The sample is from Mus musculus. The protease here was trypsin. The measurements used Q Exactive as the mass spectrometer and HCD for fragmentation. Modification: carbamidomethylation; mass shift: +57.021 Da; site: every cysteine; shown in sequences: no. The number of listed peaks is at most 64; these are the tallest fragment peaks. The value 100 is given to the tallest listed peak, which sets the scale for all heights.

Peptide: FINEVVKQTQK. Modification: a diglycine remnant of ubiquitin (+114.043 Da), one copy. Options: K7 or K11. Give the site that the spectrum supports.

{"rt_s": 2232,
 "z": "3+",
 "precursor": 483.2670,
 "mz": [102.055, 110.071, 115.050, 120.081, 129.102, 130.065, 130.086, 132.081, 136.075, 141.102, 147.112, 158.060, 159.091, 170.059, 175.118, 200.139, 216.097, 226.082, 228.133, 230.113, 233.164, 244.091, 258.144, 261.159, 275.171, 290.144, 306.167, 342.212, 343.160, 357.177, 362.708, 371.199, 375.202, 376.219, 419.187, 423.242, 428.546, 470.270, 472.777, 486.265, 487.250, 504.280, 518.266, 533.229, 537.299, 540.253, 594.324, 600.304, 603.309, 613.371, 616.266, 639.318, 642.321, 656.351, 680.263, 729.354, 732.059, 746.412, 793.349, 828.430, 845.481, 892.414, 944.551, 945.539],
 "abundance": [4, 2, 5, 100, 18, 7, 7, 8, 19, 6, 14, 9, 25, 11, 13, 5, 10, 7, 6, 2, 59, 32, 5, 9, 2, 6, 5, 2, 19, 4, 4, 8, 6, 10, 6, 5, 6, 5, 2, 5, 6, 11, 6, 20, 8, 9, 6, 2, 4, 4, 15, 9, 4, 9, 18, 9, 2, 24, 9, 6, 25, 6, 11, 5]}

Result: site K7, FINEVVK(+114.04)QTQK. With the modification on K7 there is a fit to y1+ at 147.112, y3+ at 376.219 and y4+ at 504.280; with it on K11 there is not.

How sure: firm
Fragment matches: 147.112 is y1+ | 275.171 is y2+ | 376.219 is y3+ | 504.280 is y4+ | 746.412 is y5+ | 845.481 is y6+ | 423.242 is y6++ | 944.551 is y7+ | 472.777 is y7++ | 537.299 is y8++ | 594.324 is y9++ | 261.159 is b2+ | 375.202 is b3+ | 603.309 is b5+ | 129.102 is y1-H2O+ | 130.086 is y1-NH3+ | 258.144 is y2-NH3+ | 486.265 is y4-H2O+ | 487.250 is y4-NH3+ | 233.164 is a2+ | 200.139 is int. IN-CO | 216.097 is int. NE-CO | 226.082 is int. NE-H2O | 228.133 is int. IN | 230.113 is int. QT | 244.091 is int. NE | 342.212 is int. VK(+114.04) | 343.160 is int. NEV | 357.177 is int. INE | 470.270 is int. VK(+114.04)Q | 600.304 is int. K(+114.04)QTQ | 102.055 is immonium E | 120.081 is immonium F